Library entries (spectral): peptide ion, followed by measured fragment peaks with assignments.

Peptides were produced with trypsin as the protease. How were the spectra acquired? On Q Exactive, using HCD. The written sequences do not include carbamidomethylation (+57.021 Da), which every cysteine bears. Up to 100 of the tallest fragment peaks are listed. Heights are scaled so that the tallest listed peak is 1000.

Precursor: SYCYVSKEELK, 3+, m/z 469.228
101.07, 67
101.11, 31 imm K
102.06, 86 imm E
107.05, 23
110.07, 181
112.09, 27
115.09, 25
116.07, 27
119.05, 39
120.08, 202
122.07, 25
129.07, 29
129.10, 609 y1-H2O
130.09, 226 y1-NH3
133.04, 191 imm C(cam)
135.07, 25
136.08, 800 imm Y
141.10, 30
143.12, 67
147.11, 308 y1
155.08, 26
157.10, 28
157.13, 782
158.09, 29
159.08, 23
159.11, 23
160.08, 49
167.09, 70
169.06, 27
169.13, 56
171.08, 22
171.11, 32
173.13, 42
175.11, 28
175.12, 115
178.09, 136
181.10, 90
185.09, 55
185.13, 178
185.17, 39
187.11, 24
187.14, 89
197.13, 36
201.12, 44
203.10, 32
205.10, 56
215.14, 53
216.13, 56
223.11, 1000 a2
226.16, 26
230.15, 32
233.09, 44 b2-H2O
233.16, 26
235.14, 74
240.13, 31
242.19, 29 y2-H2O
244.17, 109
246.16, 31
248.16, 61
249.16, 24
251.11, 48 b2
258.15, 33
259.09, 28
260.20, 108 y2
272.13, 50
279.08, 55
284.16, 25
296.11, 395
302.17, 34
324.10, 172
329.19, 23
331.20, 27
342.18, 45
349.21, 70
358.20, 29 y6-H2O 2+
367.20, 33 y6 2+
371.23, 41 y3-H2O
385.21, 34
389.24, 27 y3
423.17, 46 int CYV
425.26, 26
462.29, 27
500.27, 26 y4-H2O
518.28, 59 y4
546.30, 27
549.33, 80
557.30, 36
569.29, 27 y9-H2O 2+
573.29, 29
578.29, 71 y9 2+
578.79, 76 y9 2+ M+1
587.30, 39
646.38, 33 y5
650.37, 86
686.37, 41
715.40, 44 y6-H2O
733.41, 197 y6
751.42, 285
832.48, 139 y7
995.54, 42 y8
Probability: 0.99

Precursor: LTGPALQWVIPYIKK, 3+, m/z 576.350
101.07, 224 imm Q
102.06, 228
110.07, 250
112.09, 44
115.09, 54
116.07, 59
119.05, 39
120.08, 1000
125.11, 39
127.09, 84
129.07, 60
129.10, 658 y1-H2O
130.07, 164
130.09, 159 y1-NH3
131.08, 50
131.12, 38
133.04, 65
136.08, 608 imm Y
141.10, 79
142.12, 184
143.12, 227
147.11, 271 y1
152.11, 79
155.08, 127
157.13, 115
158.09, 51
159.08, 67
159.09, 445 imm W
159.11, 58
167.08, 37
169.10, 111
169.13, 68
171.11, 83
173.09, 60
173.13, 171
175.12, 341
177.10, 47
183.11, 55
183.15, 59
185.09, 47
185.13, 73
185.17, 102
186.12, 78
187.11, 55
187.14, 315 a2
191.12, 40
197.13, 112 b2-H2O
199.18, 153
200.14, 46
201.12, 240
207.11, 61
212.10, 42
213.09, 37
213.16, 41
215.14, 185 b2
219.15, 43
223.11, 46
226.12, 173 int GPA
227.18, 81
229.12, 63
233.13, 97
233.17, 46
235.11, 41
240.13, 38
242.15, 91
242.19, 87
244.17, 85 a3
249.16, 55
254.15, 52 b3-H2O
257.20, 45 y2-H2O
261.12, 219
266.12, 41
274.19, 54
275.21, 170 y2
282.18, 43 int PAL
288.20, 39
299.17, 36
311.21, 83
324.71, 49 y5 2+
327.17, 56 int TGPA
339.20, 49 int GPAL
374.21, 139 int IPY
388.29, 62 y3
410.24, 49 int PALQ
422.24, 53 b5-H2O
440.25, 70 b5
502.30, 51 int PYIK
643.35, 45
648.41, 403 y5
658.34, 42
659.35, 44
743.87, 41
744.38, 46
761.50, 119 y6
777.89, 59
860.57, 78 y7
867.47, 53 b8
1046.64, 122 y8
1047.63, 61
1174.69, 46 y9
Probability: 0.99